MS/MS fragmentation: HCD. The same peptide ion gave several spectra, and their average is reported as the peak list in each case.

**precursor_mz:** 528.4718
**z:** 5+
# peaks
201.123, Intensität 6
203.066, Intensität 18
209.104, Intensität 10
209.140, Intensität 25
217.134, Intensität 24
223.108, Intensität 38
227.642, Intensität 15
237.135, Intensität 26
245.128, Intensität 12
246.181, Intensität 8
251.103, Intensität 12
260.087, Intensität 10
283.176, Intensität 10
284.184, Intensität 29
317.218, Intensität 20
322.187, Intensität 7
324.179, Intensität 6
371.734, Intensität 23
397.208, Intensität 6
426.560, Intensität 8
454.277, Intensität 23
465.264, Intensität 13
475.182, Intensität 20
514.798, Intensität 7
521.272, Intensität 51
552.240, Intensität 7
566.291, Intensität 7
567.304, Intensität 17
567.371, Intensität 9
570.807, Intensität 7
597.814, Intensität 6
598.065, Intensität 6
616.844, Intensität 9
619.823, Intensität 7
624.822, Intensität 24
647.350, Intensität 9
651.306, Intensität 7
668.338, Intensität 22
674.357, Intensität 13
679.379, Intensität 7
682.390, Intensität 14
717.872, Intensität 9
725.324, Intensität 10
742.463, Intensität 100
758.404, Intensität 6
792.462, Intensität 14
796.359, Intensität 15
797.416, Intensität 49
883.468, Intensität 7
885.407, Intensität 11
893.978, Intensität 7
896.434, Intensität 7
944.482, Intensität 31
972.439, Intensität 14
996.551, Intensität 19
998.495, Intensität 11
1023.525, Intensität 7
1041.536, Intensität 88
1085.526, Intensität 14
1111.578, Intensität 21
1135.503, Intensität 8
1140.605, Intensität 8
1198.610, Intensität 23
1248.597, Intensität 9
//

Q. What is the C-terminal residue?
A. Lysine, i.e. K.

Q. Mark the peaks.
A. 246.181: y2; 317.218: y3; 454.277: y4; 227.642: y4²⁺; 284.184: y5²⁺; 682.390: y6; 797.416: y7; 944.482: y8; 1041.536: y9; 521.272: y9²⁺; 1140.605: y10; 570.807: y10²⁺; 426.560: y11³⁺; 893.978: y16²⁺; 758.404: y21³⁺; 251.103: b2; 1135.503: b11; 1248.597: b12; 1023.525: y9-H2O; 223.108: a2; 203.066: internal SD; 209.104: internal HA; 209.140: internal HV-CO; 217.134: internal PF-CO; 237.135: internal HV; 245.128: internal PF; 260.087: internal SDG; 283.176: internal GPK; 322.187: internal LHA; 397.208: internal PADI; 475.182: internal PFN[+0.9840]D; 647.350: internal PADIIH; 725.324: internal PFN[+0.9840]DLH

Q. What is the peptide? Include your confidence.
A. YSDGFGPKPADIIHVPFN[+0.9840]DLHAVK 0.99

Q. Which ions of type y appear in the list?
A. y2, y3, y4, y5, y6, y7, y8, y9, y10, y11, y16 and y21.

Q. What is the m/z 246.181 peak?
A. The peak at m/z 246.181 is the ion y2, which here means the last 2 residues (VK), charge 1+.

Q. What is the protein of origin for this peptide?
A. Acetylornithine/succinyldiaminopimelate aminotransferase (argD, P18335), residues 157 to 180.